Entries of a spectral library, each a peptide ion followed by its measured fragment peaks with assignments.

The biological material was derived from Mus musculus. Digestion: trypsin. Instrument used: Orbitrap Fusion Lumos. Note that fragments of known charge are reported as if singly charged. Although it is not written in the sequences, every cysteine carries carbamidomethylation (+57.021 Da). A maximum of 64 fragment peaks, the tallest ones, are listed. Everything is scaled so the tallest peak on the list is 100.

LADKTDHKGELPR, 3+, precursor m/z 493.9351
(1366.709,20%) (y12)
(1295.674,14%) (y11)
(1180.638,3%) (y10)
(1052.550,3%) (y9)
(911.358,5%)
(906.473,100%)
(888.463,6%)
(881.346,17%)
(836.475,15%) (y7)
(796.405,1%)
(793.389,7%)
(699.412,2%) (y6)
(674.853,2%) (y12-H2O++)
(664.346,19%)
(651.398,1%)
(644.331,3%) (b6)
(639.827,1%) (y11-NH3++)
(639.335,1%) (y11-H2O++)
(571.320,12%) (y5)
(488.602,1%)
(488.254,4%)
(487.933,2%) (parent-H2O+++)
(485.253,2%)
(482.574,2%)
(476.269,2%)
(472.570,2%)
(432.672,2%)
(432.164,1%)
(430.201,1%)
(426.164,2%)
(421.195,2%)
(404.676,1%)
(397.701,2%)
(394.221,1%) (y10+++)
(385.252,1%) (y3)
(358.192,1%)
(350.211,2%) (y6++)
(343.208,1%)
(332.675,1%)
(266.162,1%)
(244.627,1%)
(243.134,6%)
(215.139,6%)
(211.918,1%)
(185.128,2%) (b2)
(175.119,4%) (y1)
(157.134,3%) (a2)
(147.113,2%)
(136.076,1%)
(129.102,3%)
How sure: confident